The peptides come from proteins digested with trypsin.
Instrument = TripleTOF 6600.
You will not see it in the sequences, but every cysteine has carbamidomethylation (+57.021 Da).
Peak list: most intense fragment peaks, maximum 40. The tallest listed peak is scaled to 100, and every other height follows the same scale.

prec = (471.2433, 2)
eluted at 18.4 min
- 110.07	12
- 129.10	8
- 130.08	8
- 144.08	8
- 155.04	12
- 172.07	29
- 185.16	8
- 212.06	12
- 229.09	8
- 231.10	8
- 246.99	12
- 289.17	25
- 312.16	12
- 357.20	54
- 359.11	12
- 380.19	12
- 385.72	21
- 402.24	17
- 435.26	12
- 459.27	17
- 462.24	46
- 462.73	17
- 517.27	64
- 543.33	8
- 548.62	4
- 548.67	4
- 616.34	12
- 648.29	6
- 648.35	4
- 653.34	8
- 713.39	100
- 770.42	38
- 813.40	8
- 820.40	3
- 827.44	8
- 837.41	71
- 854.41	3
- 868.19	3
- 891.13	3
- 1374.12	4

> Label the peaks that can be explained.
y6	713.39
y4	517.27
y6 2+	357.20
precursor-H2O 2+	462.24
y7	770.42
b2	172.07
y2	289.17
y7 2+	385.72
precursor-NH3 2+	462.73
y3	402.24
b2-NH3	155.04
y5	616.34
a2	144.08
b3	229.09
b7	653.34
y8	827.44

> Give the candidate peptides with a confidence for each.
NGGPVDINR
Probability correct: 99%
Next best: nothing close

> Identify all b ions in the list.
b2, b3 and b7.

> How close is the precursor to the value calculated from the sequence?
With a calculated m/z of 471.2436, the error comes to -0.6 ppm.